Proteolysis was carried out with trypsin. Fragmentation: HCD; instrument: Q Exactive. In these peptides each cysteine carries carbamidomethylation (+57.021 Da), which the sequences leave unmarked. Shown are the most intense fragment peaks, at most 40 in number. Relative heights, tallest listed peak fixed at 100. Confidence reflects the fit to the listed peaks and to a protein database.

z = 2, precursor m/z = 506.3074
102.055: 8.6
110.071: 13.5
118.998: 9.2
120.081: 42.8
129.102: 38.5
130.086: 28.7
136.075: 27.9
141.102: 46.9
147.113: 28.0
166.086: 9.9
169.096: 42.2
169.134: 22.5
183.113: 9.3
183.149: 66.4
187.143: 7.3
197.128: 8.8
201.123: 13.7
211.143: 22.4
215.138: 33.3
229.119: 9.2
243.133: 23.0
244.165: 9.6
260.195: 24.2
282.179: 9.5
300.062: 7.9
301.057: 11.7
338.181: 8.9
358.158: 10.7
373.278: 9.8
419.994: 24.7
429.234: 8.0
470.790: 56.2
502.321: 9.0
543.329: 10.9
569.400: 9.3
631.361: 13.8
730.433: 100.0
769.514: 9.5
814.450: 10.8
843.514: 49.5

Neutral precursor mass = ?
1010.600 Da; that is (m/z − 1.00728) times 2.

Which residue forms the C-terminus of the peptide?
K, that is, lysine.

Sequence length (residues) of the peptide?
9 residues long.

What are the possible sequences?
1. APIVEELLK - 0.99

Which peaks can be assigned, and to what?
102.06 is imm E, 129.10 is y1-H2O+, 130.09 is y1-NH3+, 141.10 is a2+, 147.11 is y1+, 169.10 is b2+, 183.15 is int(PI-CO), 201.12 is int(VE-CO), 211.14 is int(PI), 215.14 is int(EL-CO), 229.12 is int(VE), 243.13 is int(EL), 260.20 is y2+, 282.18 is b3+, 358.16 is int(VEE), 373.28 is y3+, 470.79 is y8++, 502.32 is y4+, 631.36 is y5+, 730.43 is y6+, 843.51 is y7+

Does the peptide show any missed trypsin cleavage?
No site was missed.

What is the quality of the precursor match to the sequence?
Expected m/z 506.3079; deviation -0.9 ppm.

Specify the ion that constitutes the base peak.
The peak at m/z 730.433 is assigned to y6+, which represents the last 6 residues (VEELLK), charge 1+.